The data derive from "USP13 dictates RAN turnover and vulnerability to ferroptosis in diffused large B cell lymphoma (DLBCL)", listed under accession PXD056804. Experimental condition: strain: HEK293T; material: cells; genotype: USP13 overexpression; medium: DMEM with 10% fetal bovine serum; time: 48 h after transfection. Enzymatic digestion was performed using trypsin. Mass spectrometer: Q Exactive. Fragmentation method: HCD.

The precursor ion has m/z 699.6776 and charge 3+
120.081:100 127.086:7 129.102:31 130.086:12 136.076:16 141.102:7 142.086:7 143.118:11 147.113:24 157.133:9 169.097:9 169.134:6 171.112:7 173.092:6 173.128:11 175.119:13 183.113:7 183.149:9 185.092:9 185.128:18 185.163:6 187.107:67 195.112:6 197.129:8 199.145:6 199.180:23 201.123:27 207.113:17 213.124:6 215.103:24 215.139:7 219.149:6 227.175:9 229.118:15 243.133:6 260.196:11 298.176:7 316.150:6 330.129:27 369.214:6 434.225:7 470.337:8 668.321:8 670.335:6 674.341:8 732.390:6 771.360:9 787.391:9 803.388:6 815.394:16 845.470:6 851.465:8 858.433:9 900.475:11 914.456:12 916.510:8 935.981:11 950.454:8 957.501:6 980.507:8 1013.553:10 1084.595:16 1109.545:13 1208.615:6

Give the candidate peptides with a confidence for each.
N(+0.98)VDLLSDMVQ(+0.98)EHDEPILK (confident)

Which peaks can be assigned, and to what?
129.102 (y1-H2O); 130.086 (y1-NH3); 147.113 (y1); 187.107 (a2); 215.103 (b2); 260.196 (y2); 316.150 (int. LSD); 330.129 (b3); 470.337 (y4); 670.335 (y11²⁺); 771.360 (y13²⁺); 851.465 (y7); 980.507 (y8); 1109.545 (y9); 1208.615 (y10)

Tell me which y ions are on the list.
y1, y2, y4, y7, y8, y9, y10, y11 and y13.

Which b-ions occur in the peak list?
b2 and b3.